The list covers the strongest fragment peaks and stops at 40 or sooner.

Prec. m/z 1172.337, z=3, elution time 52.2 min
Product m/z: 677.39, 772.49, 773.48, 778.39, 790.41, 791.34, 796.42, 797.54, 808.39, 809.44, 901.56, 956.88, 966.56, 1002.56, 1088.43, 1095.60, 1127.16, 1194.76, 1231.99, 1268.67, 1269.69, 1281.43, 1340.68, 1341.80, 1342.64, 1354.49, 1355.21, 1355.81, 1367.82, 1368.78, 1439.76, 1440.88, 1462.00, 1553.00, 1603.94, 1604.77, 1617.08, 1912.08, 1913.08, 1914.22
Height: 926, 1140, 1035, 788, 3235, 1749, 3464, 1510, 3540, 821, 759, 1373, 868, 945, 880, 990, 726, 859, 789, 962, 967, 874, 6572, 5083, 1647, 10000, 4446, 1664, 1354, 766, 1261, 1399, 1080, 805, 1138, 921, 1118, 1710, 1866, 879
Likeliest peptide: HQQTVTIPPKSSLSVPYVIVPLKTGLQEVEVK (uncertain)
Assignments:
m/z 677.39: b6-H2O
m/z 790.41: b7-H2O
m/z 791.34: b7-H2O iso1
m/z 808.39: b7
m/z 809.44: b7 iso1
m/z 901.56: y8
m/z 956.88: y17++
m/z 1002.56: y9 or b9
m/z 1088.43: b20++
m/z 1340.68: y12
m/z 1341.80: y12 iso1
m/z 1354.49: y25++
m/z 1439.76: y13
m/z 1440.88: y13 iso1
m/z 1553.00: y14
m/z 1603.94: b15
m/z 1604.77: b15 iso1
m/z 1912.08: y17
m/z 1913.08: y17 iso1

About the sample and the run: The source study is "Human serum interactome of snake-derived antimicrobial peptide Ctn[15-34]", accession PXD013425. Organism: Homo sapiens. enzyme=trypsin. MS2 spectra: CID, acquired on LTQ Orbitrap Velos. Low-resolution MS/MS; allow 0.5 m/z on fragment masses.